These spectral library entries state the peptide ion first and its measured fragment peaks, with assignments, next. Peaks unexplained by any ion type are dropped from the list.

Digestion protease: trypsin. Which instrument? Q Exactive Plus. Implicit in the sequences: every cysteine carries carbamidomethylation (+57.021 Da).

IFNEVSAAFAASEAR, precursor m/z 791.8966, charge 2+
120.081|11 "imm. F",
233.165|16 "a2",
244.093|32 "int. NE",
261.159|12 "b2",
343.160|8 "int. NEV",
391.162|10 "int. FNE",
604.307|12 "y6",
751.374|32 "y7",
822.414|33 "y8",
893.449|17 "y9",
980.475|100 "y10",
1079.534|14 "y11",
1322.641|13 "y13"
Reliability: 0.99

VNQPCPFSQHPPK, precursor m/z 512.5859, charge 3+
120.080|9 "imm. F",
129.102|12 "y1-H2O",
197.092|30 "b2-NH3",
214.118|38 "b2",
226.119|9 "int. QP",
230.095|40 "int. PC-CO",
243.107|9 "int. NQ",
244.164|14 "y2",
258.090|54 "int. PC",
341.219|100 "y3",
469.249|17 "y8++",
597.280|17 "int. PFSQH",
597.792|15 "y10++",
653.312|14 "y11-NH3++",
693.371|11 "y6",
937.491|74 "y8"
Reliability: 0.99

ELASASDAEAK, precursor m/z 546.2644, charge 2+
129.102|42 "y1-H2O",
130.086|11 "y1-NH3",
131.081|28 "int. AS-CO",
141.065|7 "int. AS-H2O",
147.112|28 "y1",
159.076|11 "int. AS",
215.139|100 "a2",
218.149|30 "y2",
225.123|24 "b2-H2O",
243.134|41 "b2",
296.161|12 "b3-H2O",
418.230|12 "y4",
533.261|9 "y5",
620.290|61 "y6",
691.328|35 "y7",
778.358|58 "y8",
849.394|65 "y9"
Reliability: 0.99